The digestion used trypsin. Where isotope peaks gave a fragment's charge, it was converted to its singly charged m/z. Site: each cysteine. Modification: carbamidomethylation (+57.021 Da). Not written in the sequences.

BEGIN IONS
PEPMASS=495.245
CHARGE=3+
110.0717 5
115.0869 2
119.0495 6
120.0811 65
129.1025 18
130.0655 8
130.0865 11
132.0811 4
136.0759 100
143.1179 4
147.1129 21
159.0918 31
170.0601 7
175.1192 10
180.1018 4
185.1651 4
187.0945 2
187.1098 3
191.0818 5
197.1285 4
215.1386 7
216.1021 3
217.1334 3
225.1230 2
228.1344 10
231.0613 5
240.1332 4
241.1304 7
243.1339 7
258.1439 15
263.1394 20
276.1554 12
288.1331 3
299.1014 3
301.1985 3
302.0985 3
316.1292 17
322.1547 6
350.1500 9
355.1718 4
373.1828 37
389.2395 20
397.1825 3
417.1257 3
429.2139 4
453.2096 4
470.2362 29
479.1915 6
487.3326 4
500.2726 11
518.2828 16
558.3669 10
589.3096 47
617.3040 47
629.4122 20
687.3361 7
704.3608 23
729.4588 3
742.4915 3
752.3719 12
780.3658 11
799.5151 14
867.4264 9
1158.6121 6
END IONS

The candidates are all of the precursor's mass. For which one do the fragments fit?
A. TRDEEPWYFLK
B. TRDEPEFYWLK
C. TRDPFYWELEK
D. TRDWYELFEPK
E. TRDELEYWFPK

C fits best.

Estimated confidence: 99%
Peak labels:
| m/z | ion |
|---|---|
| 147.1129 | y1 |
| 276.1554 | y2 |
| 389.2395 | y3 |
| 518.2828 | y4 |
| 704.3608 | y5 |
| 867.4264 | y6 |
| 373.1828 | b3 |
| 187.0945 | b3(2+) |
| 470.2362 | b4 |
| 617.3040 | b5 |
| 780.3658 | b6 |
| 129.1025 | y1-H2O |
| 130.0865 | y1-NH3 |
| 258.1439 | y2-H2O |
| 500.2726 | y4-H2O |
| 687.3361 | y5-NH3 |
| 241.1304 | b2-NH3 |
| 355.1718 | b3-H2O |
| 453.2096 | b4-NH3 |
| 589.3096 | a5 |
| 752.3719 | a6 |
| 215.1386 | internal-EL-CO |
| 225.1230 | internal-EL-H2O |
| 243.1339 | internal-EL |
| 288.1331 | internal-WE-CO |
| 316.1292 | internal-WE |
| 322.1547 | internal-YW-CO |
| 350.1500 | internal-YW |
| 429.2139 | internal-WEL |
| 479.1915 | internal-YWE |
| 120.0811 | imm F |
| 136.0759 | imm Y |
| 159.0918 | imm W |